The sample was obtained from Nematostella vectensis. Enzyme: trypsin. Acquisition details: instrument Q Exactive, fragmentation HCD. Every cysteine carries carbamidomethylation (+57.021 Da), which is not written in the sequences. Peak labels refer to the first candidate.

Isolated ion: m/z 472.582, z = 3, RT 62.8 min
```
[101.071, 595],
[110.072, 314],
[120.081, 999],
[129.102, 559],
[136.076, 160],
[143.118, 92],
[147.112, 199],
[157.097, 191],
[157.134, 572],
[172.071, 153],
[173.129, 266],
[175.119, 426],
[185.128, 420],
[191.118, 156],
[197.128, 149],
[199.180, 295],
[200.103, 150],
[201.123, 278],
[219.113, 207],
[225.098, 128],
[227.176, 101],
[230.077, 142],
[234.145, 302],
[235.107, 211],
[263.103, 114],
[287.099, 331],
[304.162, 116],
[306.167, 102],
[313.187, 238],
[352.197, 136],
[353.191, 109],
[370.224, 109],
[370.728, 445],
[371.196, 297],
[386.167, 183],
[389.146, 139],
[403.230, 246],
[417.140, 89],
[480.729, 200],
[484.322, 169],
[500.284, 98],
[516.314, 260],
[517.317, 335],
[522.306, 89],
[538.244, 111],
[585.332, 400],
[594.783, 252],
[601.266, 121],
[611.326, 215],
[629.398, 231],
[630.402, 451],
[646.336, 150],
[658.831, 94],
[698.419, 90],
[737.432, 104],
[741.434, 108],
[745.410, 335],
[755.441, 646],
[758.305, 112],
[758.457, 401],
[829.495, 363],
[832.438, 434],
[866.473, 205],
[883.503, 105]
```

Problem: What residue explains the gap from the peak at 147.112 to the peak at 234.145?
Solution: The gap amounts to 87.033; the matching residue is serine (S) at residue mass 87.032.

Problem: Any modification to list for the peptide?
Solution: Modifications to report: none.

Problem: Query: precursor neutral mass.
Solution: First m/z − 1.00728, then × 3: 1414.724 Da.

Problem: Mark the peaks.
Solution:
147.11,y(1) +K
234.15,y(2) +S
585.33,y(5) +TLH
698.42,y(6) +L
755.44,y(7) +G
883.50,y(8) +Q
658.83,y(12)^2
157.10,b(2) +VG
386.17,b(4) +ND
353.19,y(3)-H2O
737.43,y(7)-H2O
866.47,y(8)-NH3
129.10,a(2)
287.10,GND internal
352.20,TLH internal
101.07,immonium Q
110.07,immonium H
120.08,immonium F

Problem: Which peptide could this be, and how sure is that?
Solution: VGNDFQGLTLHSK
P(correct): 99%

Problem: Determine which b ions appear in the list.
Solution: b2 and b4.

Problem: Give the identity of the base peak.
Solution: Ion immonium F is the peak at m/z 120.081: the immonium ion of phenylalanine.

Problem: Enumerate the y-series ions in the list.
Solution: y1, y2, y5, y6, y7, y8 and y12.